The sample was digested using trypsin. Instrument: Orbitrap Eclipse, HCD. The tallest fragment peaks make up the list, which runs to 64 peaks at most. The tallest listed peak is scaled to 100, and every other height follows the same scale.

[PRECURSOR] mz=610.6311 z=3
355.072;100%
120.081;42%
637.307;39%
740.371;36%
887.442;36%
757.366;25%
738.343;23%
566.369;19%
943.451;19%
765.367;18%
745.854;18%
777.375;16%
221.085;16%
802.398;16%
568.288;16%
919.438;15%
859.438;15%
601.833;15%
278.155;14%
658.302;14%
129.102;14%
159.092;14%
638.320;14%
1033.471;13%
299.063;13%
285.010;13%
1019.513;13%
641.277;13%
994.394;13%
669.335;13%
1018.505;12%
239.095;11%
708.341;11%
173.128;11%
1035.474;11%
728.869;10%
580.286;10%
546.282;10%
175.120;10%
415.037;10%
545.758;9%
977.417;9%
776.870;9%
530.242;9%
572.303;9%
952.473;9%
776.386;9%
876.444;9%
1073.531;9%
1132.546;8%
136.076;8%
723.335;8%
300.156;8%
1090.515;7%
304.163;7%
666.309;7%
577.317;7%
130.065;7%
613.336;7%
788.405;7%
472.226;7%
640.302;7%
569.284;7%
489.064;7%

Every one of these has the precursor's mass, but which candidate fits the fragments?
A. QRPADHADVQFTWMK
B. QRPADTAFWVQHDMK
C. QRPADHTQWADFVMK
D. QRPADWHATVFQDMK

B = QRPADTAFWVQHDMK. How many b and y ions does each candidate match? 4 for A, 14 for B, 3 for C and 3 for D.

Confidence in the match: almost certain, 99%
Identified fragments: Imm-F (120.081); y1-18 (129.102); Imm-W (159.092); y2 (278.155); y7(2+) (472.226); y4 (530.242); y8(2+) (545.758); b5 (568.288); y5-17 (641.277); y5 (658.302); b6 (669.335); b7 (740.371); y6 (757.366); b13(2+) (776.870); b13(2+)+i (777.375); b8 (887.442); y7 (943.451); b9 (1073.531); y8 (1090.515)